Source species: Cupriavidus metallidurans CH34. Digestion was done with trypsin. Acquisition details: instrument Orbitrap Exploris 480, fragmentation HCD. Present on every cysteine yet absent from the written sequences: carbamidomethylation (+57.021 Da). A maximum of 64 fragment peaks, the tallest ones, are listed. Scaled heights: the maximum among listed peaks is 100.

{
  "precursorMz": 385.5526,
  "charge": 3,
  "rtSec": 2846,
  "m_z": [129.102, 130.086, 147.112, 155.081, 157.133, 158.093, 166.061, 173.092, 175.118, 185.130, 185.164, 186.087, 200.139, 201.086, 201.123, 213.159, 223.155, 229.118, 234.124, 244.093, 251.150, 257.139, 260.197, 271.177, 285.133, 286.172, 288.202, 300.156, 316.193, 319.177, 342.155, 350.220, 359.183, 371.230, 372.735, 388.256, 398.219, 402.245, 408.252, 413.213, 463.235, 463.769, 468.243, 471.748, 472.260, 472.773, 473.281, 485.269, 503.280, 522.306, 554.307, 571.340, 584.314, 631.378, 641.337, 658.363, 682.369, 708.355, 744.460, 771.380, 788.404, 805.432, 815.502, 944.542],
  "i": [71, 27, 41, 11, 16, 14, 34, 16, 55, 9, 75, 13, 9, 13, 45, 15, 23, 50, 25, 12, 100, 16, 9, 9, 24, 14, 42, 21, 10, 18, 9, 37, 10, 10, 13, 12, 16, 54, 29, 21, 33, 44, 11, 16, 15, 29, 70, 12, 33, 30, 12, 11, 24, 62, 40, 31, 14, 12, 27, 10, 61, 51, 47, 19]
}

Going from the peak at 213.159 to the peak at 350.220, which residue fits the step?
The two peaks differ by 137.061; this matches histidine (H), residue mass 137.059.

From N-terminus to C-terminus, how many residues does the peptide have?
Number of residues: 10.

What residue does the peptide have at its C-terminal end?
Arginine, R.

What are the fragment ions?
[(175.118, "y1"), (288.202, "y2"), (402.245, "y3"), (473.281, "y4"), (658.363, "y6"), (805.432, "y7"), (471.748, "y8++"), (213.159, "b2"), (350.220, "b3"), (554.307, "b5"), (682.369, "b6"), (158.093, "y1-NH3"), (271.177, "y2-NH3"), (584.314, "y5-NH3"), (641.337, "y6-NH3"), (788.404, "y7-NH3"), (463.235, "y8-NH3++"), (185.164, "a2"), (342.155, "int(HFG)"), (398.219, "int(LHF)")]

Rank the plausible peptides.
VLHFGQANIR (confidence 0.99)
Probable second peptide in the scan: IVEAIKDQLK, 3+, precursor 386.24. Ions: y1 147.112, y2 260.197, y3 388.256, y4 503.280, y5 631.378, y6 744.460, y7 815.502, y8 944.542